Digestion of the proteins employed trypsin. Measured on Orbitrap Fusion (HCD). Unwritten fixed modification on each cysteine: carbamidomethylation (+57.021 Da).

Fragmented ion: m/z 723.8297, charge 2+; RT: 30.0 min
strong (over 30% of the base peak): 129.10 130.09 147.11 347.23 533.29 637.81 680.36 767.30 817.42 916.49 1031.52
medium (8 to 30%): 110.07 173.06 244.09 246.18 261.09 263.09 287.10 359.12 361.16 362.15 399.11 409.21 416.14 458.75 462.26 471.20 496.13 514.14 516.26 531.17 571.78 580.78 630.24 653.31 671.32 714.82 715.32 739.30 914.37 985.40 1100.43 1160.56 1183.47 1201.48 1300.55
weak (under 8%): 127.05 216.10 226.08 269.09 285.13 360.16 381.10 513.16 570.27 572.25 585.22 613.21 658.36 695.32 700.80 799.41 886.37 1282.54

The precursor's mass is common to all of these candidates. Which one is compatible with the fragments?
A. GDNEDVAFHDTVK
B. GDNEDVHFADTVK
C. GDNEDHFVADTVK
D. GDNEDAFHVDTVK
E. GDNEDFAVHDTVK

B, that is, GDNEDVHFADTVK. In terms of matched b and y ions, the counts are 23 for A, 27 for B, 22 for C, 20 for D and 20 for E.

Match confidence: 99%
Matched peaks:
ion	m/z
y1	147.11
y2	246.18
y3	347.23
y4	462.26
y5	533.29
y6	680.36
y7	817.42
y7++	409.21
y8	916.49
y8++	458.75
y9	1031.52
y9++	516.26
y10	1160.56
y10++	580.78
y11++	637.81
y12++	695.32
b2	173.06
b3	287.10
b4	416.14
b5	531.17
b6	630.24
b7	767.30
b8	914.37
b9	985.40
b10	1100.43
b11	1201.48
b12	1300.55
y1-H2O	129.10
y1-NH3	130.09
y7-H2O	799.41
y10-H2O++	571.78
b3-H2O	269.09
b4-NH3	399.11
b5-H2O	513.16
b5-NH3	514.14
b6-NH3	613.21
b11-H2O	1183.47
b12-H2O	1282.54
a7	739.30
a8	886.37
prec-H2O++	714.82
prec-NH3++	715.32
internal NE-CO	216.10
internal NE-H2O	226.08
internal NE	244.09
internal HF	285.13
internal DNE	359.12
internal HFAD	471.20
immonium H	110.07